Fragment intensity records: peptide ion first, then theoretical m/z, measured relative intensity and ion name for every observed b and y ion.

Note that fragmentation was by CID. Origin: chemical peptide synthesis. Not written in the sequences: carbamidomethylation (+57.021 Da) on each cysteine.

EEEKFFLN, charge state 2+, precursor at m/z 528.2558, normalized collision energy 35
540.282; 100 = y4
246.145; 74 = y2
668.377; 63 = y5
393.213; 49 = y3
463.735; 29 = y7++
516.230; 26 = b4
810.367; 26 = b6
405.687; 23 = b6++
259.092; 20 = b2
923.451; 20 = b7
399.213; 17 = y6++
663.298; 17 = b5
797.419; 17 = y6
388.135; 6 = b3
462.229; 6 = b7++
334.692; 3 = y5++

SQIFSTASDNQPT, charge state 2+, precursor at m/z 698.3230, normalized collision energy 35
1179.528; 100 = b11
661.279; 89 = y6
920.396; 68 = y9
735.367; 58 = b7
1180.548; 53 = y11
732.316; 46 = y7
833.364; 46 = y8
476.250; 40 = b4
1067.464; 37 = y10
563.282; 32 = b5
664.330; 32 = b6
822.399; 30 = b8
574.247; 28 = y5
217.118; 26 = y2
329.182; 26 = b3
1051.469; 16 = b10
459.220; 11 = y4
937.426; 11 = b9
216.098; 9 = b2
345.177; 5 = y3

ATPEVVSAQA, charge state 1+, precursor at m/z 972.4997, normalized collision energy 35
883.452; 100 = b9
755.393; 58 = b8
800.415; 49 = y8
597.324; 36 = b6
684.356; 14 = b7
498.256; 9 = b5
475.251; 6 = y5
574.320; 3 = y6

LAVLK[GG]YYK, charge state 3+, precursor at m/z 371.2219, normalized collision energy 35
464.269; 100 = y6++
499.787; 67 = y7++
185.128; 30 = b2
414.734; 25 = y5++
358.192; 19 = y4++
473.239; 16 = y3
715.377; 12 = y4
284.197; 10 = b3
310.176; 10 = y2
147.113; 4 = y1
320.213; 4 = b5++
397.281; 3 = b4
828.461; 3 = y5
483.276; 1 = b7++

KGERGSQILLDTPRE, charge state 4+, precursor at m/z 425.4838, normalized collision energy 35
485.277; 100 = b9++
428.735; 81 = b8++
599.333; 60 = b11++
323.854; 32 = b9+++
401.214; 19 = y3
541.819; 17 = b10++
617.289; 15 = y5
433.574; 14 = b12+++
372.193; 12 = b7++
542.803; 12 = y9++
399.891; 8 = b11+++
502.262; 8 = y4
730.373; 8 = y6
365.690; 6 = y6++
309.148; 4 = y5++
471.267; 4 = b4
649.857; 4 = b12++
201.111; 3 = y3++
251.635; 3 = y4++
286.159; 3 = b8+++
148.060; 2 = y1
462.256; 2 = y12+++
528.289; 2 = b5
505.270; 1 = y13+++
517.958; 1 = b14+++
524.278; 1 = y14+++
615.321; 1 = b6

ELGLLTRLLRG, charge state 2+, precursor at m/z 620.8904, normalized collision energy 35
556.369; 100 = y10++
583.374; 40 = b10++
499.827; 12 = y9++
458.309; 11 = y4
783.472; 7 = b7
1009.640; 7 = b9
300.155; 6 = b3
471.316; 5 = y8++
896.556; 5 = b8
505.324; 4 = b9++
526.324; 4 = b5
243.134; 3 = b2
345.224; 3 = y3
413.239; 3 = b4
414.774; 3 = y7++
828.541; 3 = y7
232.140; 2 = y2
358.232; 2 = y6++
715.457; 2 = y6
941.625; 2 = y8
998.647; 2 = y9
627.371; 1 = b6

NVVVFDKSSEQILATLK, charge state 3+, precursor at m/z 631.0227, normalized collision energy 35
545.366; 100 = y5
674.351; 62 = b6
432.282; 43 = y4
658.450; 43 = y6
786.508; 34 = y7
666.872; 27 = y12++
617.309; 25 = b11++
730.393; 25 = b13++
839.475; 25 = y15++
361.245; 24 = y3
553.280; 24 = b10++
765.912; 19 = b14++
789.940; 19 = y14++
445.243; 18 = b8++
802.446; 18 = b7
501.795; 17 = y9++
609.359; 15 = y11++
889.478; 14 = b8
559.324; 13 = b5
816.436; 12 = b15++
458.279; 9 = y8++
1002.583; 8 = y9
1089.615; 8 = y10
393.758; 7 = y7++
872.978; 7 = b16++
915.551; 7 = y8
740.406; 6 = y13++
1105.552; 6 = b10
260.197; 5 = y2
976.510; 5 = b9
1233.611; 5 = b11
488.759; 4 = b9++
329.729; 3 = y6++
401.727; 3 = b7++
1332.737; 3 = y12
216.644; 2 = y4++
412.255; 2 = b4
214.119; 1 = b2
273.186; 1 = y5++
313.187; 1 = b3

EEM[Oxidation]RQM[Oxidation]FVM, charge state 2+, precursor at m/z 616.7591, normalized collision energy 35
542.234; 100 = b8++
492.699; 13 = b7++
984.391; 9 = b7
249.127; 7 = y2
552.238; 6 = y8++
837.323; 6 = b6
396.195; 3 = y3
562.229; 3 = b4
690.288; 3 = b5
1083.460; 3 = b8
487.716; 2 = y7++
827.390; 2 = y6
974.426; 2 = y7
406.128; 1 = b3
671.289; 1 = y5